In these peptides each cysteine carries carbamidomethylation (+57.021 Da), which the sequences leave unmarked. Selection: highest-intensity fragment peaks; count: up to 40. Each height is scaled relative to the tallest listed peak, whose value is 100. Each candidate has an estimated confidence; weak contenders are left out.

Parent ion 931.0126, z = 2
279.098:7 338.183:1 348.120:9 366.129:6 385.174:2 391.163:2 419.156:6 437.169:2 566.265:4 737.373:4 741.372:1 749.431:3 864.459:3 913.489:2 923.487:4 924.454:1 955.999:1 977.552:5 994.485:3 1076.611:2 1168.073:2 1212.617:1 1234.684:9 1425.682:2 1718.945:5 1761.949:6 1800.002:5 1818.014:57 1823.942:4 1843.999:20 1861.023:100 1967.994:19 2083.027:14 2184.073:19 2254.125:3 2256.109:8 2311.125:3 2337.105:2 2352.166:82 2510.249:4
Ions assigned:
749.43,y6
864.46,y7 +D
977.55,y8 +I
1076.61,y9 +V
1234.68,y11 +GT
1761.95,y16
1861.02,parent
Peptide candidates:
  VPTGTK(carb)GTVIDVQVFTR (confidence 25%)
  (carb)-VPTGTKGTVIDVQVFTR (confidence 10%)
The fragments leave the site open.
Measured neutral mass: 1860.011 Da

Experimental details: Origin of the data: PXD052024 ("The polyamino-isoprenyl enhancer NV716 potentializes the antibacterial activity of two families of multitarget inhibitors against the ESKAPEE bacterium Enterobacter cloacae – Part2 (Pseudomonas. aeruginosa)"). Sample source (organism): Pseudomonas aeruginosa BWHPSA046. Target proteins of the cyclophostin/cyclipostin analog inhibitor probe CyC32yne were captured from a total lysate of Pseudomonas aeruginosa PAO1 by click-chemistry activity-based protein profiling. Probe-treated lysate was compared with a DMSO control lysate by label-free proteomics. The sample: strain: PAO1; material: total cell lysate; extract: streptavidin enrichment of desthiobiotin-clicked proteins. The digestion used trypsin. The instrument in this experiment was Q Exactive Plus. Fragment m/z values are singly charged equivalents where a charge could be assigned, and as recorded otherwise.